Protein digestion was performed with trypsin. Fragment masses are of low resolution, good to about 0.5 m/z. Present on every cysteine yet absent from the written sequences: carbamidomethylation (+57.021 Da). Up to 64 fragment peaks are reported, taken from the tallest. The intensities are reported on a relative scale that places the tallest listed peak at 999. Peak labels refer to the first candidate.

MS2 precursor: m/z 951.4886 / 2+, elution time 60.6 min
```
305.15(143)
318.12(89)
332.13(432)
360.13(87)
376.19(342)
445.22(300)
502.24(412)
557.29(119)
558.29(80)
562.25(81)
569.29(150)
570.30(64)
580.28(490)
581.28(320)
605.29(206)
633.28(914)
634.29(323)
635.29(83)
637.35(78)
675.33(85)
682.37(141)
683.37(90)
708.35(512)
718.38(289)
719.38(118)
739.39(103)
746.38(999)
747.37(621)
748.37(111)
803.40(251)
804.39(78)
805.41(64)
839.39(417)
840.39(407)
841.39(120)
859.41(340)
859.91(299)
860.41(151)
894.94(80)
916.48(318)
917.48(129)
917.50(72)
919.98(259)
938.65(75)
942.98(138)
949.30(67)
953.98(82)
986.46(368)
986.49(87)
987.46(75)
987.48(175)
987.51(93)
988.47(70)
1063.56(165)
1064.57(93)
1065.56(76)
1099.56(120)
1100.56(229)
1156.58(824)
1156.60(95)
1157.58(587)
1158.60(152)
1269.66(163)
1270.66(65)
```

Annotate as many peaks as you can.
  305.15 y3
  376.19 y4
  580.28 y6
  708.35 y7
  839.39 y8
  986.46 y9
  1099.56 y10
  1156.58 y11
  1269.66 y12
  859.41 y16^2
  894.94 y17^2
  332.13 b3
  445.22 b4
  502.24 b5
  633.28 b6
  746.38 b7
  803.40 b8
  916.48 b9
  1063.56 b10
  562.25 y6-H2O
  605.29 a6
  718.38 a7
  634.29 b6+i
  747.37 b7+i
  804.39 b8+i
  917.48 b9+i
  1064.57 b10+i
  1270.66 y12+i

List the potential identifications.
LAM[Oxidation]LGMLGLFMQGFATGK
Est. probability: 0.95
Alternatives: n/a

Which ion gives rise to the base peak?
At m/z 746.38: b7, corresponding to the first 7 residues (LAMLGML), charge 1+.